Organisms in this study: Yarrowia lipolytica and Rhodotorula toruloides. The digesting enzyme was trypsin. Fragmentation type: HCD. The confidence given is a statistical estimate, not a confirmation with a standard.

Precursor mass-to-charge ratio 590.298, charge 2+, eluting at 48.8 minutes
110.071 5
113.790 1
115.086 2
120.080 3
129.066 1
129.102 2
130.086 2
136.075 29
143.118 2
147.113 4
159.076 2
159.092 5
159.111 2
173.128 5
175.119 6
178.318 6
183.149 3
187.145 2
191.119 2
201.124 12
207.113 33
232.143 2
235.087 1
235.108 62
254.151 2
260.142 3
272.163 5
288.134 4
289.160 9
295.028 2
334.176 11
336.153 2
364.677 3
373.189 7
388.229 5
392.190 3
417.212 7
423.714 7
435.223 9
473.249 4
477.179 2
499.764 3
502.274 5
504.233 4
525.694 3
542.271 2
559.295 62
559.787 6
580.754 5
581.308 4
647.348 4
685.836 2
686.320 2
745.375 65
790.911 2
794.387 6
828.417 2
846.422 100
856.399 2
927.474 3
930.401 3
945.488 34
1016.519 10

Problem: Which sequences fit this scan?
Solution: YAVTWGNVGGR
Confidence: 99%

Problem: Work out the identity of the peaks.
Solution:
* 175.119 = y1+
* 232.143 = y2+
* 289.160 = y3+
* 388.229 = y4+
* 502.274 = y5+
* 559.295 = y6+
* 745.375 = y7+
* 373.189 = y7++
* 846.422 = y8+
* 423.714 = y8++
* 945.488 = y9+
* 473.249 = y9++
* 1016.519 = y10+
* 235.108 = b2+
* 334.176 = b3+
* 435.223 = b4+
* 542.271 = y6-NH3+
* 364.677 = y7-NH3++
* 828.417 = y8-H2O+
* 927.474 = y9-H2O+
* 499.764 = y10-H2O++
* 417.212 = b4-H2O+
* 207.113 = a2+
* 173.128 = VT-CO internal
* 201.124 = VT internal
* 254.151 = AVT-H2O internal
* 260.142 = TW-CO internal
* 272.163 = AVT internal
* 288.134 = TW internal
* 136.075 = Imm-Y
* 159.092 = Imm-W

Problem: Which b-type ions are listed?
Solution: b2, b3 and b4.